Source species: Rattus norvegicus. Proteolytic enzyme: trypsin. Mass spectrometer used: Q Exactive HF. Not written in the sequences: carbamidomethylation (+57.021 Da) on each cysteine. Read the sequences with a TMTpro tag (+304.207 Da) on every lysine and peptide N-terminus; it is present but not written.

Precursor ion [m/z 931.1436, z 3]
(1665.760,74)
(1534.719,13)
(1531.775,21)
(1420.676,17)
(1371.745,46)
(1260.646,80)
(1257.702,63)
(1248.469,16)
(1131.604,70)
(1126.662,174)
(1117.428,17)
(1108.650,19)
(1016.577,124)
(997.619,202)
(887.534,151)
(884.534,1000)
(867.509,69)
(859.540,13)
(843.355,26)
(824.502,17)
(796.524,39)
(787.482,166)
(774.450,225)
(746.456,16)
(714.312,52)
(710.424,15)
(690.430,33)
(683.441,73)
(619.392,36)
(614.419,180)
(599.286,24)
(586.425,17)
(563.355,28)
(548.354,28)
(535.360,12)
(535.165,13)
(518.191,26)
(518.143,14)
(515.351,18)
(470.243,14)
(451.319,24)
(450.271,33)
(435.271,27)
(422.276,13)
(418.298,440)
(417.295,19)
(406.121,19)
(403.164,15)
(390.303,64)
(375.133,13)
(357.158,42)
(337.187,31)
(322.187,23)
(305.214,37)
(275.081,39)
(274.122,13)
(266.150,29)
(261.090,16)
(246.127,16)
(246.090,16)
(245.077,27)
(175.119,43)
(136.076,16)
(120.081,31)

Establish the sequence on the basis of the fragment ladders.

Precursor at m/z 931.1436 and 3+, hence neutral mass 2790.409 Da.

y ladder, starting at 19.018 for water plus a proton, read from the C-terminus:
y1 175.119: +156.101 = R
y2 322.187: +147.068 = F
y3 435.271: +113.084 = L/I
y4 548.354: +113.083 = L/I
y5 619.392: +71.038 = A
y6 690.430: +71.038 = A
y7 787.482: +97.052 = P
y8 884.534: +97.052 = P
y9 997.619: +113.085 = L/I
y10 1126.662: +129.043 = E
y11 1257.702: +131.040 = M
y12 1371.745: +114.043 = N
y13 1531.775: +160.030 = C(+57.02)
Between the last y ion and the whole peptide (MH+): 1259.64 = a stretch of undetermined residues

Start at 1.007 (a proton) and follow the b series from the N-terminus:
b1 418.298: +417.291 = L/I with the terminal +304.21
b2 515.351: +97.053 = P
b3 614.419: +99.068 = V
b4 774.450: +160.031 = C(+57.02)
b5 887.534: +113.084 = L/I
b6 1016.577: +129.043 = E
b7 1131.604: +115.027 = D
b8 1260.646: +129.042 = E
b9 1420.676: +160.030 = C(+57.02)
b10 1534.719: +114.043 = N
b11 1665.760: +131.041 = M

This spectrum was matched to IPVCIEDECNMELPPAALLFR, which has a computed mass of 2790.408 Da. The steps do not tell L from I, so the letters chosen there are not shown by the ladders.

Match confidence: very high, 99%
Fragment ions: 884.534 -> y8, 418.298 -> b1, 774.450 -> b4, 997.619 -> y9, 614.419 -> b3, 1126.662 -> y10, 787.482 -> y7, 887.534 -> b5, 1016.577 -> b6, 1260.646 -> b8, 1665.760 -> b11, 1131.604 -> b7, 867.509 -> y8-NH3, 390.303 -> a1, 1257.702 -> y11, 714.312 -> int PVCIED, 1371.745 -> y12, 175.119 -> y1, 357.158 -> int PVC, 275.081 -> int CN, 305.214 -> tag ion, 619.392 -> y5, 450.271 -> int PPAAL, 690.430 -> y6, 120.081 -> immonium F, 337.187 -> int PPAA, 266.150 -> int PPA, 548.354 -> y4, 563.355 -> int PPAALL, 435.271 -> y3, 245.077 -> int ED, 518.191 -> int CIED, 599.286 -> int PVCIE, 322.187 -> y2, 1531.775 -> y13, 406.121 -> int CNM, 1108.650 -> y10-H2O, 515.351 -> b2, 1420.676 -> b9, 586.425 -> a3, 246.090 -> int NM, 746.456 -> a4, 246.127 -> int CI-CO, 261.090 -> int ME, 403.164 -> int CIE, 470.243 -> int PVCI, 535.165 -> int ECNM, 859.540 -> a5, 274.122 -> int CI, 375.133 -> int NME, 1534.719 -> b10